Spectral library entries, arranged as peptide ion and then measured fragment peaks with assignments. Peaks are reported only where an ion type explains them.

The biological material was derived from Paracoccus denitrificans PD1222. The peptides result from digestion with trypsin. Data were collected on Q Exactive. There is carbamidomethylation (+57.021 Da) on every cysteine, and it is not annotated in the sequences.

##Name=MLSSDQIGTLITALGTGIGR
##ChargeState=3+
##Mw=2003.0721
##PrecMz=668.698
Peak m/z,I,annotation
560.316,10000,y6
845.486,4673,y9
217.137,4548,a2
673.402,3735,y7
245.132,2522,b2
744.437,2471,y8
402.247,1877,y4
915.427,1609,b9-H2O
958.567,1476,y10
503.295,1364,y5
175.119,1310,y1
157.134,1106,internal AL-CO
933.437,1024,b9
173.092,1004,internal TA
197.129,666,internal TL-H2O
199.181,646,internal LI-CO
145.098,595,internal TA-CO
201.124,563,internal LS
232.141,558,y2
173.129,545,internal LS-CO
332.164,543,b3
1028.511,531,b10-H2O
542.306,518,y6-H2O
215.140,493,internal TL
1229.715,488,y13
827.471,472,y9-H2O
159.077,456,internal GT
185.129,442,internal AL
227.176,377,internal LI
345.223,366,y3
775.370,346,b7
END
How sure: 0.99

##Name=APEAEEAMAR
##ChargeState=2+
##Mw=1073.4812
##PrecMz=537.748
Peak m/z,I,annotation
777.356,10000,y7
141.102,8652,a2
906.399,8521,y8
502.230,8364,y9 2+
169.097,7271,b2
227.103,6714,internal PE
298.140,5151,b3
706.318,4924,y6
199.108,3835,internal PE-CO
577.276,3779,y5
448.234,3110,y4
175.119,2581,y1
102.056,1907,immonium E
888.390,1450,y8-H2O
246.156,1348,y2
201.087,1333,internal EA
377.197,1318,y3
493.222,1122,y9-H2O 2+
369.177,1111,b4
280.129,905,b3-H2O
1003.450,900,y9
427.181,732,internal PEAE
84.045,698,immonium E-H2O
183.076,592,internal EA-H2O
688.309,547,y6-H2O
341.181,530,a4
270.146,516,a3
173.092,500,internal EA-CO
112.087,461,immonium R-NH3
498.218,426,b5
158.092,279,y1-NH3
229.130,218,y2-NH3
760.333,180,y7-NH3
627.260,178,b6
104.054,166,immonium M
759.341,163,y7-H2O
401.167,157,internal AEEA
END
How sure: 0.99

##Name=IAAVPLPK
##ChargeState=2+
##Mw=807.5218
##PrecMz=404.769
Peak m/z,I,annotation
86.097,10000,immonium L/I
244.166,2930,y2
157.134,1927,a2
454.304,1545,y4
70.066,1342,immonium P
185.129,1316,b2
72.082,1293,immonium V
147.113,1112,y1
129.102,920,y1-H2O
695.445,889,y7
624.407,680,y6
84.081,552,immonium K-NH3
256.167,481,b3
130.086,474,y1-NH3
183.149,440,internal PL-CO
268.166,393,internal AVP
226.155,296,y2-H2O
211.144,258,internal PL
553.372,229,y5
143.118,137,internal AV-CO
171.112,105,internal AV
END
How sure: 0.99